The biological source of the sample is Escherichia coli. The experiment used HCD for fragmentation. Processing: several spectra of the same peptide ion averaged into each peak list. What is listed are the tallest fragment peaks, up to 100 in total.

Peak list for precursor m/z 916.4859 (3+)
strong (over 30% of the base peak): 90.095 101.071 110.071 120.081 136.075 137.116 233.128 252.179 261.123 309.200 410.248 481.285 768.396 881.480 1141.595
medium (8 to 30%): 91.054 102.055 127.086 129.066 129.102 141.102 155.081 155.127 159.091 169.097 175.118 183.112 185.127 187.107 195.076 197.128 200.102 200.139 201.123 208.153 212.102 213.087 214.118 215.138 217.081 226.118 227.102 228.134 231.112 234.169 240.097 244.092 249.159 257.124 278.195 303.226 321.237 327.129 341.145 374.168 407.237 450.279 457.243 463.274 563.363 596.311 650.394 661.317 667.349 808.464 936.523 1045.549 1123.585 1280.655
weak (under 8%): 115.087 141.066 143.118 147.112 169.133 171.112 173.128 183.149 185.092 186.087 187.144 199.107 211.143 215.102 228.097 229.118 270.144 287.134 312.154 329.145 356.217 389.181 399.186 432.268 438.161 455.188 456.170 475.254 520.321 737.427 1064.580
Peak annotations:
y1: 155.127
y2: 252.179
y3: 309.200
y4: 410.248
y5: 481.285
y6: 596.311
y7: 667.349
y8: 768.396
y9: 881.480
y11: 1141.595
b2: 208.153
b3: 321.237
b4: 450.279
b5: 563.363
b6: 650.394
b7: 737.427
b8: 808.464
b9: 936.523
b10: 1064.580
b12: 1280.655
y1-H2O: 137.116
y2-H2O: 234.169
y5-H2O: 463.274
y11-H2O: 1123.585
b3-H2O: 303.226
b4-H2O: 432.268
int SAQ: 287.134
int DVN: 329.145
int IEL: 356.217
int SSAQ: 374.168
int PYIT: 475.254
int PYITAD: 661.317
immonium Q: 101.071
immonium E: 102.055
immonium Y: 136.075
Best hit: AK[Label:13C(6)15N(2)]IELSSAQQTDVNLPYITADATGPK[Label:13C(6)15N(2)] (99%)
Modifications: a heavy SILAC label on K2 and a heavy SILAC label on K26; Formula: C107[13C]12H195N27[15N]4O42; Monoisotopic mass: 2746.4360 Da; Share of listed intensity explained: 49%; Backbone bonds with an ion: 20 of 25; Protein match: Chaperone protein DnaK (dnaK, P0A6Y8); Residues: 269-294; Species: Escherichia coli